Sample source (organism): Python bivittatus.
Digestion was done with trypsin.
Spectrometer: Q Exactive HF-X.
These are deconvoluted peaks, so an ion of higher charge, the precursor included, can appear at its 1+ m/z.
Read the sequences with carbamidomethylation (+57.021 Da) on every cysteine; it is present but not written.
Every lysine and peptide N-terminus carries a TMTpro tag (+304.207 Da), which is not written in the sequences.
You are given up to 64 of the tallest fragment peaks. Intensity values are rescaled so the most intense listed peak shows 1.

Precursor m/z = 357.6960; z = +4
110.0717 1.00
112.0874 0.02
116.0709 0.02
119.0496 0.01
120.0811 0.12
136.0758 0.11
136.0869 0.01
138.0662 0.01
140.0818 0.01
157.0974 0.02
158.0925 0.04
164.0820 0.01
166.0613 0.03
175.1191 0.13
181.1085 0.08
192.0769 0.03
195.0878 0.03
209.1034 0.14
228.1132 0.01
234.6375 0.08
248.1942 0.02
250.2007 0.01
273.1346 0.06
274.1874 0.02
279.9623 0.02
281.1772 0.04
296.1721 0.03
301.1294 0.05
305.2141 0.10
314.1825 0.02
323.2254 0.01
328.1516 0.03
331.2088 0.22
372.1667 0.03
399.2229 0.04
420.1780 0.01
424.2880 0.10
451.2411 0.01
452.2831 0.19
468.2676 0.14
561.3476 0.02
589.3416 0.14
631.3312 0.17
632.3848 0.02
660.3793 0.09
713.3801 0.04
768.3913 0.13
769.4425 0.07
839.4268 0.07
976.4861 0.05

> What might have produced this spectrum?
FHAHYHGVR
Conf.: 99%

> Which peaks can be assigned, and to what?
110.0717: immonium H
112.0874: immonium R-NH3
120.0811: immonium F
136.0758: immonium Y
157.0974: internal GV
158.0925: y1-NH3
175.1191: y1
181.1085: internal HA-CO
195.0878: internal HG
209.1034: internal HA
234.6375: y4++
273.1346: internal HY-CO
274.1874: y2
301.1294: internal HY
305.2141: cleaved tag
314.1825: y3-NH3
331.2088: y3
372.1667: internal AHY
399.2229: b4++
424.2880: a1
451.2411: y4-NH3
452.2831: b1
468.2676: y4
561.3476: a2
589.3416: b2
631.3312: y5
632.3848: a3
660.3793: b3
768.3913: y6
839.4268: y7
976.4861: y8

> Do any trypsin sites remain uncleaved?
None were missed.